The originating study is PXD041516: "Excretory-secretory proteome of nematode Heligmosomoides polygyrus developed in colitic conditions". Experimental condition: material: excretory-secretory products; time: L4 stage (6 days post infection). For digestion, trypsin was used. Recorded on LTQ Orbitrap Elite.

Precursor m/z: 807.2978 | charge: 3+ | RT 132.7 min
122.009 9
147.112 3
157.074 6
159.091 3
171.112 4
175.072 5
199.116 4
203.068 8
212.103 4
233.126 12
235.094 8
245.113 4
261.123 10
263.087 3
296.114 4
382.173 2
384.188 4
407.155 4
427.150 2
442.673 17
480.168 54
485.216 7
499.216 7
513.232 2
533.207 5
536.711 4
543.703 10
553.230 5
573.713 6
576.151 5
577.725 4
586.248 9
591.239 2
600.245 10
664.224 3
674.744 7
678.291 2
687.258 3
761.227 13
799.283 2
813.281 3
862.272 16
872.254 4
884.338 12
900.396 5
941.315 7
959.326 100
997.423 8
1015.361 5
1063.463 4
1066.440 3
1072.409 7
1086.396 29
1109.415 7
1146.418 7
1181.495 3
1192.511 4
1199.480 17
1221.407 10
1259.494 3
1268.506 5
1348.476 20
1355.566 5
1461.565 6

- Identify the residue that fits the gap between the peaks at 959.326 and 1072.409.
  The two peaks differ by 113.083; this matches leucine or isoleucine (L/I), residue mass 113.084.

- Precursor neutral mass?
  2418.872 Da, from (m/z − 1.00728) × 3.

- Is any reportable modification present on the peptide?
  Yes (methylthio (MMTS) blocking on C6, methylthio (MMTS) blocking on C12, methylthio (MMTS) blocking on C18 and methylthio (MMTS) blocking on C20).

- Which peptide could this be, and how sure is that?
  SDPNVC(+45.99)HSEAIC(+45.99)LPTGQC(+45.99)MC(+45.99)K
Confidence: secure

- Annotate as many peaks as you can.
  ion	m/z
y1	147.11
y2	296.11
y3	427.15
y4	576.15
y6	761.23
y7	862.27
y8	959.33
y8²⁺	480.17
y9	1072.41
y9²⁺	536.71
y10	1221.41
y19²⁺	1109.42
b2	203.07
b5	513.23
b7	799.28
b9	1015.36
b10	1086.40
b10²⁺	543.70
b11	1199.48
b11²⁺	600.25
b12	1348.48
b12²⁺	674.74
b13	1461.57
y8-H2O	941.32
b11-H2O²⁺	591.24
a2	175.07
internal PN	212.10
internal IC(+45.99)-CO	235.09
internal IC(+45.99)	263.09
internal PTGQ	384.19
internal PTGQC(+45.99)M	664.22

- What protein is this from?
  ZP domain-containing protein (HPBE_LOCUS13415, A0A3P8AGS5), residues 197 to 217 (other genes whose proteins hold it: 1).